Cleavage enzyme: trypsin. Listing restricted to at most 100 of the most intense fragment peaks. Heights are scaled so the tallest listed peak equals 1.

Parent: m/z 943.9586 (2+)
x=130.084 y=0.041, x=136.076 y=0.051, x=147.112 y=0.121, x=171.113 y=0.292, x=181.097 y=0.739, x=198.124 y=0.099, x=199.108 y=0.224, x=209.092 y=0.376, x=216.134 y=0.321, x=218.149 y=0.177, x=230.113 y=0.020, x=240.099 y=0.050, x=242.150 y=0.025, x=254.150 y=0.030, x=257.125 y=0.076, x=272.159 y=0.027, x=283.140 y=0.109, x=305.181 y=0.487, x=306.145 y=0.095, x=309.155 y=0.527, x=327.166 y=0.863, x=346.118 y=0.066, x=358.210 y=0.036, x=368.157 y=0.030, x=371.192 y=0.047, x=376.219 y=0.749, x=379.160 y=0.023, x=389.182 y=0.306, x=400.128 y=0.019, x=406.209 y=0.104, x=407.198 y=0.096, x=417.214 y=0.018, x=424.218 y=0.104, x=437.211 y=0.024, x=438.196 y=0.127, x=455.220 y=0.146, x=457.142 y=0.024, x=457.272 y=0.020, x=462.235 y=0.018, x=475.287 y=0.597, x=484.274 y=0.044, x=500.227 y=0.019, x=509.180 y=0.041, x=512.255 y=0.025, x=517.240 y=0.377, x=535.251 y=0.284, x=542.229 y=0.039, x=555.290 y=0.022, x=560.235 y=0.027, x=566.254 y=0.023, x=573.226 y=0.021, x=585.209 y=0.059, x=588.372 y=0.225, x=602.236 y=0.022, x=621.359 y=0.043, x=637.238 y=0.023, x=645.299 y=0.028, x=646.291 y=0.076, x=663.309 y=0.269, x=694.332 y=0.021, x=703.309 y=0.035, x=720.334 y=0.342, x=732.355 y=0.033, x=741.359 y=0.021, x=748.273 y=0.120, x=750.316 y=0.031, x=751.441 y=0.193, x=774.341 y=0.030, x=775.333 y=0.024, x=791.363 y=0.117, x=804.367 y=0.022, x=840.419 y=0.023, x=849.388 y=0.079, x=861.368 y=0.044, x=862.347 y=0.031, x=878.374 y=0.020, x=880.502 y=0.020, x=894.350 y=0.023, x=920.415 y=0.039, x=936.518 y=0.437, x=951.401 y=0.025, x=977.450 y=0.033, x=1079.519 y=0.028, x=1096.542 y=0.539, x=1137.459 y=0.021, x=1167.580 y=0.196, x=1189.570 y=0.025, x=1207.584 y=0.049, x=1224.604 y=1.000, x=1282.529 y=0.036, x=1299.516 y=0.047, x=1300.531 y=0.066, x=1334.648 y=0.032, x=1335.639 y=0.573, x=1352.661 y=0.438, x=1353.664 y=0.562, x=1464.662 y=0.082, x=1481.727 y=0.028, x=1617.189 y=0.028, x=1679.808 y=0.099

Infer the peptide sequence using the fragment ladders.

Precursor: m/z 943.9586; charge: 2+; neutral mass: 1885.903 Da.

y series, C-terminal residue first, counted from water plus a proton (19.018):
y1 147.112: +128.094 = K
y2 218.149: +71.037 = A
y3 305.181: +87.032 = S
y4 376.219: +71.038 = A
y5 475.287: +99.068 = V
y6 588.372: +113.085 = L/I
y7 751.441: +163.069 = Y
y9 936.518: +185.077 = a gap that fits A + N, or G + Q (order open)
y10 1096.542: +160.024 = C(+57.02)
y11 1167.580: +71.038 = A
y12 1224.604: +57.024 = G
y13 1352.661: +128.057 = Q
Mass difference, last y ion to MH+: 534.25 = unidentified residues

We read the b series from the N-terminus, starting from a proton (1.007):
b2 209.092: +208.085 = a gap that fits A + H (order open)
b3 306.145: +97.053 = P
b4 407.198: +101.053 = T
b5 535.251: +128.053 = Q
b6 663.309: +128.058 = Q
b7 720.334: +57.025 = G
b8 791.363: +71.029 = A
b9 951.401: +160.038 = C(+57.02)

From these steps alone: [gap 208.085]PTQQGAC(+57.02)[gap 185.077]YLVASAK. Any L could be I.

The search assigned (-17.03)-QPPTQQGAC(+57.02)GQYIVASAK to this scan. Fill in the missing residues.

The gap of 208.085 is (-17.03)-QP, calculated 208.085.
The gap of 185.077 is GQ, calculated 185.080.
The peptide's calculated mass is 1885.899 Da.

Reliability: secure, 99%
Peak annotations: 130.084 is y1-NH3 | 136.076 is imm. Y | 147.112 is y1 | 171.113 is internal VA | 181.097 is a2 | 199.108 is internal PT | 209.092 is b2 | 218.149 is y2 | 230.113 is internal TQ | 257.125 is internal QQ | 305.181 is y3 | 306.145 is b3 | 309.155 is internal PTQ-H2O | 327.166 is internal PTQ | 346.118 is internal C(+57.02)GQ | 358.210 is y4-H2O | 376.219 is y4 | 389.182 is b4-H2O | 407.198 is b4 | 424.218 is internal PPTQ | 457.272 is y5-H2O | 462.235 is internal GQYI | 475.287 is y5 | 509.180 is internal C(+57.02)GQY | 517.240 is b5-H2O | 535.251 is b5 | 588.372 is y6 | 645.299 is b6-H2O | 646.291 is b6-NH3 | 663.309 is b6 | 703.309 is b7-NH3 | 720.334 is b7 | 732.355 is y14-NH3++ | 751.441 is y7 | 774.341 is b8-NH3 | 791.363 is b8 | 936.518 is y9 | 951.401 is b9 | 1079.519 is y10-NH3 | 1096.542 is y10 | 1167.580 is y11 | 1207.584 is y12-NH3 | 1224.604 is y12 | 1282.529 is b12-NH3 | 1334.648 is y13-H2O | 1335.639 is y13-NH3 | 1352.661 is y13 | 1353.664 is y13 isotope